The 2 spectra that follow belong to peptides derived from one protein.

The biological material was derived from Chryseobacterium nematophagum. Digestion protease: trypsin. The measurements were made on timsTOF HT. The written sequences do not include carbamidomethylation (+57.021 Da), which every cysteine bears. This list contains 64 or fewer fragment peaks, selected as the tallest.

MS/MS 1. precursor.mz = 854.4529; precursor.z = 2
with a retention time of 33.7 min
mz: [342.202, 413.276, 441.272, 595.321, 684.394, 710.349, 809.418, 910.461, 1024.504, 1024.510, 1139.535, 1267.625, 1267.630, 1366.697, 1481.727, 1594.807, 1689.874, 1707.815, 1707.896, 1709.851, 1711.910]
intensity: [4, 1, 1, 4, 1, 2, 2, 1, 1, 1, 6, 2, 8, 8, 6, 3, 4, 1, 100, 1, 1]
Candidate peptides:
1. ILDVKDNTVDSGIYR: secure
Fragment assignments: 595.321 is y5+, 710.349 is y6+ +D, 809.418 is y7+ +V, 910.461 is y8+ +T, 1024.504 is y9+ +N, 1139.535 is y10+ +D, 1267.625 is y11+ +K, 1366.697 is y12+ +V, 1481.727 is y13+ +D, 1594.807 is y14+ +L, 342.202 is b3+ +ILD, 441.272 is b4+ +V, 684.394 is b6+ +KD, 413.276 is a4+, 1707.896 is precursor+

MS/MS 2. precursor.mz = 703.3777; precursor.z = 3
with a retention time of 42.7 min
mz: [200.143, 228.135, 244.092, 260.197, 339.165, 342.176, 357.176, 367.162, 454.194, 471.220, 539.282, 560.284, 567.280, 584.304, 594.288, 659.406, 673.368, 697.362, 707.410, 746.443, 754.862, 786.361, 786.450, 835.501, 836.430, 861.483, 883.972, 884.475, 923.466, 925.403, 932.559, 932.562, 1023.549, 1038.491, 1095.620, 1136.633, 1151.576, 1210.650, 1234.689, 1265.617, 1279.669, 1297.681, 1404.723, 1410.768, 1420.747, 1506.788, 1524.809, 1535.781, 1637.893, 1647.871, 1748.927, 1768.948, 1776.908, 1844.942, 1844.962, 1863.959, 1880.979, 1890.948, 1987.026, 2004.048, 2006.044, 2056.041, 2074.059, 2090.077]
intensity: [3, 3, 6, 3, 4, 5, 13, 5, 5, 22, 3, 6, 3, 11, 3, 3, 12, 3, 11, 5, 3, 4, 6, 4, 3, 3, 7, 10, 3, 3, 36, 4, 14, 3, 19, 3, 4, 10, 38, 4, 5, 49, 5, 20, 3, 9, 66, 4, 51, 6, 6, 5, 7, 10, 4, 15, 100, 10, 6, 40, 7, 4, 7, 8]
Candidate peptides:
1. NINEINISDYPKGNYILK: secure
Fragment assignments: 260.197 is y2+ +LK, 707.410 is y6+, 835.501 is y7+ +K, 932.559 is y8+ +P, 1095.620 is y9+ +Y, 1210.650 is y10+ +D, 1297.681 is y11+ +S, 1410.768 is y12+ +I, 1524.809 is y13+ +N, 1637.893 is y14+ +I, 883.972 is y15++ +E, 1880.979 is y16+ +N, 228.135 is b2+ +NI, 342.176 is b3+ +N, 471.220 is b4+ +E, 584.304 is b5+ +I, 1279.669 is y11-H2O+, 1506.788 is y13-H2O+, 1748.927 is y15-H2O+, 1863.959 is y16-NH3+, 454.194 is b4-NH3+, 567.280 is b5-NH3+, 200.143 is a2+, 244.092 is internal NE, 339.165 is internal INE-H2O, 357.176 is internal INE, 560.284 is internal PKGNY, 673.368 is internal PKGNYI, 884.475 is y15++ isotope
Further peaks fit a co-eluting peptide: GIPIYNSAGSALIK, charge 2, m/z 702.40; its peaks: 659.406 is y7+, 746.443 is y8+, 1023.549 is y10+, 1136.633 is y11+

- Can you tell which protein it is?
  T9SS C-terminal target domain-containing protein (D1632_14900, A0A3M7L9F9).

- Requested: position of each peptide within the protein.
  ILDVKDNTVDSGIYR (113-127), NINEINISDYPKGNYILK (292-309).

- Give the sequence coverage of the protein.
  33 of 325 residues covered (10%).